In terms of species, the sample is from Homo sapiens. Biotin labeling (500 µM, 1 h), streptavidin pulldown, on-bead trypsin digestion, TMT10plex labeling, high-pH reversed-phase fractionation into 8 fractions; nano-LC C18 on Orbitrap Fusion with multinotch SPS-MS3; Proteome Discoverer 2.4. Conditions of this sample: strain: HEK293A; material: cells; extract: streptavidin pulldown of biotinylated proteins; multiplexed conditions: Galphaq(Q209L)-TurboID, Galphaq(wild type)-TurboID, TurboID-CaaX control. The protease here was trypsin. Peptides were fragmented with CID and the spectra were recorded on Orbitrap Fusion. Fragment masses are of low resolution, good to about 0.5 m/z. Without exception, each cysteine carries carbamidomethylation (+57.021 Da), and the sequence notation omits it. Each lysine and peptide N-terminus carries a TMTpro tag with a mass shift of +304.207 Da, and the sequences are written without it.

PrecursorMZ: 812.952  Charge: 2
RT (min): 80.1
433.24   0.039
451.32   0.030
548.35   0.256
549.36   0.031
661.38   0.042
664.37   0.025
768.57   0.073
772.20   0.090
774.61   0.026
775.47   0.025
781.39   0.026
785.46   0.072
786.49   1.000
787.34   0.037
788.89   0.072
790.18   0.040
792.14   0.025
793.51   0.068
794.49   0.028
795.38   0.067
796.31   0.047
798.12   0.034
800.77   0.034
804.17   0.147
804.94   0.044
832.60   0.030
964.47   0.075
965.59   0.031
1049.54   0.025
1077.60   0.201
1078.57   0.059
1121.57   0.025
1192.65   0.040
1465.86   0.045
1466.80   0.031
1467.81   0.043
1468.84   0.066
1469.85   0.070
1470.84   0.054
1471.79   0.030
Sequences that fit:
* QACEGNLPK: 99%
Mods: only the fixed ones
Formula: C57[13C]14H119N15[15N]4O21S
Theoretical neutral mass: 1623.8900 Da
Share of listed intensity explained: 35%
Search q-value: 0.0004
Source protein: Anaphase-promoting complex subunit 1 (ANAPC1, Q9H1A4)
Protein positions: 986-994
Species: Homo sapiens
Observed mass: 1623.889 Da
Order not shown by the fragments: G5-N6
Peak labels:
y1 451.32
y2 548.35
y2 isotope 549.36
y3 661.38
b3 664.37
b4 793.51
b4 isotope 794.49
precursor-H2O++ 804.17
y5 832.60
b6 964.47
b6 isotope 965.59
a7 1049.54
b7 1077.60
b7 isotope 1078.57
y7 1121.57
y8 1192.65